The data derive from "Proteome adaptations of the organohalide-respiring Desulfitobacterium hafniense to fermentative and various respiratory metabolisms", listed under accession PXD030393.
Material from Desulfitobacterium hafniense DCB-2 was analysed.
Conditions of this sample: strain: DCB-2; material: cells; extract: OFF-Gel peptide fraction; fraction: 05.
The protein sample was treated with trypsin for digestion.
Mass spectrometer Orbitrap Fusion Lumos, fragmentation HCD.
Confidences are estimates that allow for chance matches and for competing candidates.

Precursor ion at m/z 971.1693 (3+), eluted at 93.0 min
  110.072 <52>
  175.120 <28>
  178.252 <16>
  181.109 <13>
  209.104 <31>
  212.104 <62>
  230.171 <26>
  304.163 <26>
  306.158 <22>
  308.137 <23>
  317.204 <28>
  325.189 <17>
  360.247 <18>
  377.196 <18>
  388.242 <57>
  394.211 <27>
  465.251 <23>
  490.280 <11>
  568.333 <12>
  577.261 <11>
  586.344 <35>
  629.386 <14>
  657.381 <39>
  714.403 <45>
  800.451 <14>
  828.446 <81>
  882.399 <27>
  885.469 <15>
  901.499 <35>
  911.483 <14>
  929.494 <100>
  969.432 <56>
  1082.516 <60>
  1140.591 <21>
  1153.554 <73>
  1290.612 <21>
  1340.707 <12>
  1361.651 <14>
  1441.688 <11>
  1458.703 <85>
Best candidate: [TMT6plex]-SAPTAGNTPNLSLPAHALSGFTGSEER (0.99)
Calculated monoisotopic mass: 2910.4675 Da
Intensity explained: 92%
Bonds covered: 19 of 26
Observed mass: 2910.486 Da
Peptide ends: one end was not made by the enzyme
Marked peaks:
  110.072 <52> H immonium
  175.120 <28> y1
  178.252 <16> unassigned
  181.109 <13> int. AH-CO
  209.104 <31> int. AH
  212.104 <62> int. PN
  230.171 <26> cleaved tag
  304.163 <26> y2
  306.158 <22> int. PAH
  308.137 <23> unassigned
  317.204 <28> b1
  325.189 <17> int. PNL
  360.247 <18> a2
  377.196 <18> int. PAHA
  388.242 <57> b2
  394.211 <27> unassigned
  465.251 <23> unassigned
  490.280 <11> int. PAHAL
  568.333 <12> b4-H2O
  577.261 <11> y5
  586.344 <35> b4
  629.386 <14> a5
  657.381 <39> b5
  714.403 <45> b6
  800.451 <14> a7
  828.446 <81> b7
  882.399 <27> y8
  885.469 <15> unassigned
  901.499 <35> a8
  911.483 <14> b8-H2O
  929.494 <100> b8
  969.432 <56> y9
  1082.516 <60> y10
  1140.591 <21> b10
  1153.554 <73> y11
  1290.612 <21> y12
  1340.707 <12> b12
  1361.651 <14> y13
  1441.688 <11> y14-NH3
  1458.703 <85> y14